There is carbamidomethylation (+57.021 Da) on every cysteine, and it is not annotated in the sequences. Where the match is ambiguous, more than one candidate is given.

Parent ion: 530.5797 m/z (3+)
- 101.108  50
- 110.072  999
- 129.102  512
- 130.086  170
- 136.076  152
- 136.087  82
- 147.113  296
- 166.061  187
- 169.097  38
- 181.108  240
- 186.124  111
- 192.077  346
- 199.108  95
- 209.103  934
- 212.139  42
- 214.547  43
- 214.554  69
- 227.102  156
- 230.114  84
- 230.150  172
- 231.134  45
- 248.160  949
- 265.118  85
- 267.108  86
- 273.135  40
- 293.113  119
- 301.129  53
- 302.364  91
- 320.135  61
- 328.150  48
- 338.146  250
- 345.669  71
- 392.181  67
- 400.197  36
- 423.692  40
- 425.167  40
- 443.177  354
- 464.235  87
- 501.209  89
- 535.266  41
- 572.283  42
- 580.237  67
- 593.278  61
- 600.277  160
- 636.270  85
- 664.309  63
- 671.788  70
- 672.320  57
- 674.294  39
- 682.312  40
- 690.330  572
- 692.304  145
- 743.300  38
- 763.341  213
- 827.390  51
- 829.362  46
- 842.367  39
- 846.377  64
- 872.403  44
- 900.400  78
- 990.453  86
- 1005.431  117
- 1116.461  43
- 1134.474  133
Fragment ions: 110.07 imm H | 248.16 y2 | 209.10 b2 | 690.33 y6 | 129.10 y1-H2O | 443.18 internal PETD | 147.11 y1 | 338.15 b3 | 181.11 a2 | 763.34 b6 | 230.15 y2-H2O | 130.09 y1-NH3 | 600.28 b5 | 227.10 internal PE | 136.08 imm Y | 293.11 internal EY | 199.11 internal PE-CO | 501.21 b4 | 464.24 y4 | 267.11 internal HE | 990.45 y8 | 265.12 internal EY-CO | 900.40 b7 | 345.67 y6^2 | 671.79 b11^2 | 392.18 internal EYV | 320.14 b3-H2O | 593.28 y5 | 672.32 y6-H2O | 301.13 internal YH | 827.39 y7 | 101.11 imm K | 328.15 internal PET | 231.13 y2-NH3 | 872.40 a7 | 572.28 a5 | 682.31 y11-H2O^2 | 273.14 internal YH-CO | 400.20 internal VYH
Top hit: AHEYVYHPETDTK (secure, 99%)
Mods: none; Calculated monoisotopic mass: 1588.7158 Da; Mass error: +0.9 ppm; Explained intensity: 79%; Backbone bonds with an ion: 10 of 12; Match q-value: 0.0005; Neutral mass: 1588.717 Da

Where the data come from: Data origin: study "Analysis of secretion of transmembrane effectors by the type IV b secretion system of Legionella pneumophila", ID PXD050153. Sampled organism(s): Legionella pneumophila. Digestion of the proteins employed trypsin. Fragment spectra were generated by HCD and measured on Q Exactive.